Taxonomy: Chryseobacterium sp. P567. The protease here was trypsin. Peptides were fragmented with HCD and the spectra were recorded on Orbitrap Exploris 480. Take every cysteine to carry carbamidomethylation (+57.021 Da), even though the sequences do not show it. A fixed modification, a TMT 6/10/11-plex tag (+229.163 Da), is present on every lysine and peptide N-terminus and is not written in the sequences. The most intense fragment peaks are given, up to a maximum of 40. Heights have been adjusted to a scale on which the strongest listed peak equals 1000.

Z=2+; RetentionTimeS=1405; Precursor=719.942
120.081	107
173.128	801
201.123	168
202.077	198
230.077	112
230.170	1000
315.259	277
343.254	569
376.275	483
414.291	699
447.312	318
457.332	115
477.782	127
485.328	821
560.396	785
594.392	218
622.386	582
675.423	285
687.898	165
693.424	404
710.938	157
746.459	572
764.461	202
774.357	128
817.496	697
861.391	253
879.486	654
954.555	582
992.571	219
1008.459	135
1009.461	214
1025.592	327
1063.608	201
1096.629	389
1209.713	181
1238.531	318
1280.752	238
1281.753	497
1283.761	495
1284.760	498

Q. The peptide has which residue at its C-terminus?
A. K, lysine.

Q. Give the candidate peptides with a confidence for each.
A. LAAHAADLAK
Confidence: 0.99

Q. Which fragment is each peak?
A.
* 376.275 = y1
* 447.312 = y2
* 560.396 = y3
* 675.423 = y4
* 746.459 = y5
* 817.496 = y6
* 954.555 = y7
* 477.782 = y7++
* 1025.592 = y8
* 1096.629 = y9
* 343.254 = b1
* 414.291 = b2
* 485.328 = b3
* 622.386 = b4
* 693.424 = b5
* 764.461 = b6
* 879.486 = b7
* 992.571 = b8
* 1063.608 = b9
* 315.259 = a1
* 457.332 = a3
* 594.392 = a4
* 710.938 = parent-H2O++
* 230.170 = cleaved tag